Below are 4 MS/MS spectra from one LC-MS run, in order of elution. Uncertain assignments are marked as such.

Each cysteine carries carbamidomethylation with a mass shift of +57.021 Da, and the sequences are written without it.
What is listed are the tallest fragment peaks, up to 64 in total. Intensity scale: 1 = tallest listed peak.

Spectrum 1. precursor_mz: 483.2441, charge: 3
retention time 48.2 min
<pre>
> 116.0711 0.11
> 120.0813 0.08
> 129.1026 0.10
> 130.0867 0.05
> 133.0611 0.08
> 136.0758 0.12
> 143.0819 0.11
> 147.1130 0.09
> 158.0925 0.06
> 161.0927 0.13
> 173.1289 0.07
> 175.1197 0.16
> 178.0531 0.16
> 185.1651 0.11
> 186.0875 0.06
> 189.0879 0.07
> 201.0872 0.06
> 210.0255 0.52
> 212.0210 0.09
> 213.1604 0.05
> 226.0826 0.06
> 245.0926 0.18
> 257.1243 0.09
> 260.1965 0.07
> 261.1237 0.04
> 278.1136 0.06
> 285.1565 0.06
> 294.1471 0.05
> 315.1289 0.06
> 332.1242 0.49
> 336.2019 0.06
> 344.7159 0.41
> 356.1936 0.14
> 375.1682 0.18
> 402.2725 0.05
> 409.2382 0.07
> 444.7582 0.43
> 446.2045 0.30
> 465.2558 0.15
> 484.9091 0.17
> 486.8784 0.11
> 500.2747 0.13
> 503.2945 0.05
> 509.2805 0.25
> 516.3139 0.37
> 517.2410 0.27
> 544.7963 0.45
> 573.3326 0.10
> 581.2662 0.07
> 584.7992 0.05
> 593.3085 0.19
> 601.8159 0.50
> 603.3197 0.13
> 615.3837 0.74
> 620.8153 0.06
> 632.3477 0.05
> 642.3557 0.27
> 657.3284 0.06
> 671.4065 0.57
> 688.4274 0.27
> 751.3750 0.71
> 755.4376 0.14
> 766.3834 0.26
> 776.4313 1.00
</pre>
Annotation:
ion	m/z
y1+ +R	175.1197
y5+	688.4274
y5++	344.7159
y6++ +E	409.2382
y7++ +A	444.7582
y8++ +E	509.2805
y9++ +A	544.7963
y10++ +N	601.8159
y1-NH3+	158.0925
y5-NH3+	671.4065
y5-NH3++	336.2019
y8-H2O++	500.2747
y10-NH3++	593.3085
y11-NH3++	657.3284
b2-H2O+	226.0826
internal NAE	315.1289
imm F	120.0813
First choice: DQNAEAEPLFRR with an M+2 precursor (very strong)
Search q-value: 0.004 | From protein: Uncharacterized protein (CHLRE_12g495250v5, A0A2K3D212)

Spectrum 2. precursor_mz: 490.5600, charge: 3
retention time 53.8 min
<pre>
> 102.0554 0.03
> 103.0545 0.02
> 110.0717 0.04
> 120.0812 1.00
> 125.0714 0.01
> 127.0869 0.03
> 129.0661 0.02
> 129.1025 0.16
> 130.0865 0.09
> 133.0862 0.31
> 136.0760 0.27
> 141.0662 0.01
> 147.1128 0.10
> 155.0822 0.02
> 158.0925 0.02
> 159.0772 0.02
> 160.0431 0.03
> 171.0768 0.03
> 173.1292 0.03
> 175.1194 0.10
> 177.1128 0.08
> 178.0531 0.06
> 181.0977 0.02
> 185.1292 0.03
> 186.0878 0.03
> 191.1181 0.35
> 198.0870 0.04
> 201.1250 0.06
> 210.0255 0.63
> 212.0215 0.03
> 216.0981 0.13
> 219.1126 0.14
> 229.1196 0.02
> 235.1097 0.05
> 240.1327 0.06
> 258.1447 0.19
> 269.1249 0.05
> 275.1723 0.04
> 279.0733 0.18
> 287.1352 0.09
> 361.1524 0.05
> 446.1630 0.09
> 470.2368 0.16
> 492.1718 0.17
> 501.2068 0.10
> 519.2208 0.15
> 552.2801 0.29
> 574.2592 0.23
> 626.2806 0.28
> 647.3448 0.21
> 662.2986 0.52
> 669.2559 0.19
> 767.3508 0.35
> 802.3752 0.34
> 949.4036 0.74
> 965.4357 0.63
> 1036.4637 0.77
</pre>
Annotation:
ion	m/z
y1+ +K	147.1128
y2+ +Q	275.1723
y5+ +GGY	552.2801
y7+ +VE[Cation:Na]	802.3752
y8+ +Y	965.4357
y9+ +A	1036.4637
y12++ +SGA	626.2806
b2+ +FA	219.1126
y1-H2O+	129.1025
y1-NH3+	130.0865
y2-NH3+	258.1447
y11-NH3++	574.2592
a2+	191.1181
internal GA	129.0661
internal AS-H2O	141.0662
internal AS	159.0772
internal ASG-H2O	198.0870
internal ASG	216.0981
internal AY	235.1097
internal ASGA	287.1352
imm F	120.0812
imm Y	136.0760
First choice: FASGAAYVEGGYQK and a sodium ion in place of a proton (+21.982 Da), position not fixed by the fragments (strong)
From protein: Uncharacterized protein (CHLRE_09g405500v5, A0A2K3DF70)

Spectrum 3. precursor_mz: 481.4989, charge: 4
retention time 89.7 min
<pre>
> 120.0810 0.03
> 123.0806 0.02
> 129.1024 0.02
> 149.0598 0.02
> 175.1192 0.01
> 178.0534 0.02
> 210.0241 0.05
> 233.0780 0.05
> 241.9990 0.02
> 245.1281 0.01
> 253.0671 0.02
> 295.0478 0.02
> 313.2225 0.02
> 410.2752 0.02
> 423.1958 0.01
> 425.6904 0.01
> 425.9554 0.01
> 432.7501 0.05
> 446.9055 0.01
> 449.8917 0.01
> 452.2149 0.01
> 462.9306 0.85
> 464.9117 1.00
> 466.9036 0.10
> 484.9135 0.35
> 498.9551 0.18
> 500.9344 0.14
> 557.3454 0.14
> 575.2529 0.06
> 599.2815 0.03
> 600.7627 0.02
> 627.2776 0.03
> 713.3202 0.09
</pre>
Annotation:
ion	m/z
y3+ +W[Dioxidation]SK	452.2149
y4+ +F	599.2815
y5+ +N	713.3202
y6++ +H	425.6904
y10++	627.2776
b3+ +KLA	313.2225
b4+ +P	410.2752
b5+ +F	557.3454
y1-H2O+	129.1024
y9-NH3++	575.2529
imm F	120.0810
First choice: KLAPFLSQTSHNFW[Dioxidation]SK (weak)

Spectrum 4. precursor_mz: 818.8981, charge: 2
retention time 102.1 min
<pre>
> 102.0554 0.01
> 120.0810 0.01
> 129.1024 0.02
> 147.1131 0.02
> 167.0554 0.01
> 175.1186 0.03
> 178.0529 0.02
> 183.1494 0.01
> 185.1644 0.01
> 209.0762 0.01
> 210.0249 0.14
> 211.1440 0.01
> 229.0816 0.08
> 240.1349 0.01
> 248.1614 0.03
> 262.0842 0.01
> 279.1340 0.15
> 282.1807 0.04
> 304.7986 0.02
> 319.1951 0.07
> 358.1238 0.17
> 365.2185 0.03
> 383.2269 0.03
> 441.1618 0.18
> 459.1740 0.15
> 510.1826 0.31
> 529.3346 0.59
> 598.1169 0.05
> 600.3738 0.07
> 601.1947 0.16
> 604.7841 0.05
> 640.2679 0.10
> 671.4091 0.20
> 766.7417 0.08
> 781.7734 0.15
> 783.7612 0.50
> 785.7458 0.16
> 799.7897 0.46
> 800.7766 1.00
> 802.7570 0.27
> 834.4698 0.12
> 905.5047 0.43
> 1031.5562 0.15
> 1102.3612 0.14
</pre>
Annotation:
ion	m/z
y1+ +K	147.1131
y2+ +T	248.1614
y3+ +A	319.1951
y5+ +PL	529.3346
y6+ +A	600.3738
y7+ +A	671.4091
y8+ +Y	834.4698
y9+ +A	905.5047
b2+ +[Formyl]-AE	229.0816
b3+ +E	358.1238
b4+ +T	459.1740
y1-H2O+	129.1024
b4-H2O+	441.1618
b5-H2O+	601.1947
internal AAP	240.1349
internal APL	282.1807
internal PLAT	383.2269
imm E	102.0554
First choice: [Formyl]-AEETCLAYAAPLATK (strong)
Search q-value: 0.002 | From protein: Uncharacterized protein (CHLRE_09g405500v5, A0A2K3DF70)

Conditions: Sample: Chlamydomonas reinhardtii. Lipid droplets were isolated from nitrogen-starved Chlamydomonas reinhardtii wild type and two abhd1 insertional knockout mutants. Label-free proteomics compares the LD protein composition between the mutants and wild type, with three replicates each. The sample: material: isolated lipid droplets; treatment: nitrogen starvation; genotype: abhd1-2 knockout. Protease for the digest: trypsin. Recorded on Q Exactive HF.